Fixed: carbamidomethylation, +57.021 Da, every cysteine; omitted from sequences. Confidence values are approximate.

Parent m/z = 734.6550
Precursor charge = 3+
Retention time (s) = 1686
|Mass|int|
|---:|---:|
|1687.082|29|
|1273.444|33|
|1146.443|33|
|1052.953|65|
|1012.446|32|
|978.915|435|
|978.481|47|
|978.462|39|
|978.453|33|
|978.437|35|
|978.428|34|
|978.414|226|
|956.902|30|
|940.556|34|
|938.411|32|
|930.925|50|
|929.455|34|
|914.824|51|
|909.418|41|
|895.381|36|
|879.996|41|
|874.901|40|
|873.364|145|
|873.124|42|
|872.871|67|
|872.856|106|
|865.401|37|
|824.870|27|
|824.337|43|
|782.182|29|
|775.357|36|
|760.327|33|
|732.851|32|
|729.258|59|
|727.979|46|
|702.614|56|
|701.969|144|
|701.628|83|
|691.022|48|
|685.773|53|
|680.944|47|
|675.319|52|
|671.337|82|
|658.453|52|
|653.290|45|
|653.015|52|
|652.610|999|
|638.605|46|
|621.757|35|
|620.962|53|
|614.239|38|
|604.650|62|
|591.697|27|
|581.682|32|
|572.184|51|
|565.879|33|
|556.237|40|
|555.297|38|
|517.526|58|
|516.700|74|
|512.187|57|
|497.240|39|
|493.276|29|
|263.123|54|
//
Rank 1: VFPNPESERNS(+79.97)PDVSYER (prob. 0.75); alternatively VFPNPESERNSPDVSY(+79.97)ER (prob. 0.05); alternatively something unlisted (prob. 0.20)
The site of the modification is ambiguous.
Protein's organism: Homo sapiens; Precursor neutral mass: 2200.943 Da
Marked peaks for the leading candidate: y8++ (516.700) | b5 (555.297) | y16+++ (652.610) | y17+++ (701.628) | y17+++ iso1 (701.969) | y13-H3PO4++ (775.357) | y13++ (824.337) | b14++ (824.870) | y7 (865.401) | y14++ (872.856) | y14++ iso1 (873.364) | y16++ (978.414) | y9 (1146.443)

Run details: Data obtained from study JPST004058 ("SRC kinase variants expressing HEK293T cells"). Species: Homo sapiens. The sample: strain: HEK293T; material: cell lysate; extract: TiO2 phosphopeptide enrichment. Digestion protease: trypsin.